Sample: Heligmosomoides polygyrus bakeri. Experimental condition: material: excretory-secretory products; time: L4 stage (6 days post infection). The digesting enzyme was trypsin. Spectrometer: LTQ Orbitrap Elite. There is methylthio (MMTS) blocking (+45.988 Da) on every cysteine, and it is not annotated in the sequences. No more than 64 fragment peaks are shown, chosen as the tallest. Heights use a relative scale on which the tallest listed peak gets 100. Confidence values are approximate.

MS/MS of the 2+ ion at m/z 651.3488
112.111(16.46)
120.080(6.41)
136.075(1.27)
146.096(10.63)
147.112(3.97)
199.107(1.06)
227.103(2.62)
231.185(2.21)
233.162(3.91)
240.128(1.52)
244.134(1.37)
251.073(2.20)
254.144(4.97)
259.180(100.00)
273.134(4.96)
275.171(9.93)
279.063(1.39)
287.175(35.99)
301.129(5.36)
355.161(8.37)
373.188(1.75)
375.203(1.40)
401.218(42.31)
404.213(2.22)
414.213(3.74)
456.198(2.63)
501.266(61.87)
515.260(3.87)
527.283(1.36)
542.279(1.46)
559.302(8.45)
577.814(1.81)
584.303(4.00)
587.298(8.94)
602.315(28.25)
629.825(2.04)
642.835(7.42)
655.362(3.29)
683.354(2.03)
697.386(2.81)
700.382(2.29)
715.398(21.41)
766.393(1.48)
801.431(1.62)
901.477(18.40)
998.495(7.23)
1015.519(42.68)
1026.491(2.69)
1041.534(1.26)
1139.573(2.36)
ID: (+26.02)-FLNWLTPEQK
Confidence in the match: fair, 70%
Not ruled out: something unlisted [speculative, 30%]
Precursor neutral mass: 1300.683 Da
Peak labels: immonium F at 120.080, a1 at 146.096, y1 at 147.112, int TP at 199.107, int PE at 227.103, a2 at 259.180, int NW-CO at 273.134, y2 at 275.171, b2 at 287.175, int NW at 301.129, int PEQ at 355.161, b3 at 401.218, y3 at 404.213, int LNW at 414.213, y4 at 501.266, int NWLT at 515.260, a4 at 559.302, y5-H2O at 584.303, b4 at 587.298, y5 at 602.315, precursor-NH3++ at 642.835, b5-NH3 at 683.354, y6-H2O at 697.386, b5 at 700.382, y6 at 715.398, b6 at 801.431, y7 at 901.477, y8-NH3 at 998.495, y8 at 1015.519